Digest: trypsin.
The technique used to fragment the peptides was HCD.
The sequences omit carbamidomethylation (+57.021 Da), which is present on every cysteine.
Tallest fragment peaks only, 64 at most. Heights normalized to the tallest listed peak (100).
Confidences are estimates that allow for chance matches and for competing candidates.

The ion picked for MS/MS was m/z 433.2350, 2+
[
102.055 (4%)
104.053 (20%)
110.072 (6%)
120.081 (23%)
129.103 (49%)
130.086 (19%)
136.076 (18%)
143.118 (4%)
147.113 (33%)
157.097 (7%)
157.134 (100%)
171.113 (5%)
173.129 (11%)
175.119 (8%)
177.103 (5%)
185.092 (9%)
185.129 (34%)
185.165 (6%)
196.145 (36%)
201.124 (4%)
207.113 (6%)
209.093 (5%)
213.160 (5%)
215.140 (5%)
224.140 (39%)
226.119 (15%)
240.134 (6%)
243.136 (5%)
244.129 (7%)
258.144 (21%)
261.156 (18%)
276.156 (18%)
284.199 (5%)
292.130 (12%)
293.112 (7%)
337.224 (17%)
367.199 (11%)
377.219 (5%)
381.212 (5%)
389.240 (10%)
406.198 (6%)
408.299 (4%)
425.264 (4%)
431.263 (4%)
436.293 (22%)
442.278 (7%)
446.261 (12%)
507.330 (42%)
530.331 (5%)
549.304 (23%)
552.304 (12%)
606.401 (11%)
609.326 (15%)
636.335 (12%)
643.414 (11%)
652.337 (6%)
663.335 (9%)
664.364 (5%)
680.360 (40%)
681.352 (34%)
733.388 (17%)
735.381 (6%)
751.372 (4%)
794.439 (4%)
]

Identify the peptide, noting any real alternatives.
ALEYLEK
Posterior probability: 0.99

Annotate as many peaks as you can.
102.055 (Imm-E), 129.103 (y_1-H2O), 130.086 (y_1-NH3), 136.076 (Imm-Y), 147.113 (y_1), 157.134 (a_2), 185.129 (b_2), 258.144 (y_2-H2O), 276.156 (y_2), 389.240 (y_3), 406.198 (int. LEY), 552.304 (y_4), 663.335 (y_5-H2O), 681.352 (y_5)

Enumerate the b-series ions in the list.
b2.